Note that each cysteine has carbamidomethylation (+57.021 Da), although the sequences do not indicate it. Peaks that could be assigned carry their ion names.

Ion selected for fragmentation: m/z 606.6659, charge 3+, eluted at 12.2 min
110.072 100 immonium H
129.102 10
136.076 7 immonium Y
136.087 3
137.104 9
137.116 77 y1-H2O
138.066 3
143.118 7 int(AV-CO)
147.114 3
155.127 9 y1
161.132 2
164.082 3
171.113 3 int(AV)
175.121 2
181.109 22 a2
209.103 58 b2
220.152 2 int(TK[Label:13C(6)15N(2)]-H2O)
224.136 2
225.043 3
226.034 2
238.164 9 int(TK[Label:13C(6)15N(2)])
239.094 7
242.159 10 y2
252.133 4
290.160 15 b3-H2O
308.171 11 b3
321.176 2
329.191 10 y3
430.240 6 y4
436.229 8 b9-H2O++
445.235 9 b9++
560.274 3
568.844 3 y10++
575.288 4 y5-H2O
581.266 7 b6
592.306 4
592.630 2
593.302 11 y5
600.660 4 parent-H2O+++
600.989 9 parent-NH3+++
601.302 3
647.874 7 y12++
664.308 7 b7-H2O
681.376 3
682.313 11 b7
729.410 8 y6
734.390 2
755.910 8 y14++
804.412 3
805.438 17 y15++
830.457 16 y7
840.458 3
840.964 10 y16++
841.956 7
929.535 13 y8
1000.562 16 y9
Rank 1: HAVSEGTK[Label:13C(6)15N(2)]AVTK[Label:13C(6)15N(2)]YTSSK[Label:13C(6)15N(2)]
Conf.: 99%
Could also be: none found
Molecular formula: C59[13C]18H128N16[15N]6O27
Precursor mass error: +0.7 ppm
Intensity explained: 86%
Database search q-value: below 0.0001
Measured neutral mass: 1816.976 Da
Residues whose order the peaks leave open: S4-E5

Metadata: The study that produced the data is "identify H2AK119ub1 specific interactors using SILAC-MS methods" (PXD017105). Biological source: Homo sapiens. Sample conditions: strain: HEK293T; material: nuclear extract pull-down; extract: mononucleosome pull-down, in-gel digest; bait: H2AK119ub1 mononucleosome and unmodified H2A mononucleosome mixed. The proteins had been digested by trypsin. Mass spectrometer Q Exactive, fragmentation HCD.